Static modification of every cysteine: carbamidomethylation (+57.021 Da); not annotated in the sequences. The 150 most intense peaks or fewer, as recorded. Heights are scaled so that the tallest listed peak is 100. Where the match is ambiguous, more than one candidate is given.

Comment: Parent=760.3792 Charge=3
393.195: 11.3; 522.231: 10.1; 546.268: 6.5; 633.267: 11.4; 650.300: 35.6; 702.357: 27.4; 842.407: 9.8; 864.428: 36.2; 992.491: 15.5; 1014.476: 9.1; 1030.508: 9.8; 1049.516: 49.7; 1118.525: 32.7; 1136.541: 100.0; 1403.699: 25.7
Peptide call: NFVGQAATSPGISGQTIQESMR (highly likely)
Modifications: none
Molecular formula: C95H155N29O34S
Calculated mass: 2278.1012 Da
Error: +6.4 ppm
Stretches of unproven order: N1-Q5, A6-S9, P10-G11, T16-I17, S20-R22
Peak assignments: 393.195 y3 | 522.231 y4 | 546.268 b5 | 633.267 y5-NH3 | 650.300 y5 | 702.357 y13^2 | 864.428 y7 | 992.491 y8 | 1030.508 b11 | 1049.516 y9 | 1118.525 y10-H2O | 1136.541 y10 | 1403.699 y13

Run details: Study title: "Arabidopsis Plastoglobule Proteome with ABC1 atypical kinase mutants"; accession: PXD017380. Species sampled: Arabidopsis thaliana. Sample details: strain: Col-0; time: 2.5 weeks growth; medium: soil, 16 hour photoperiod. The proteins were cleaved with trypsin. Data acquired on Q Exactive.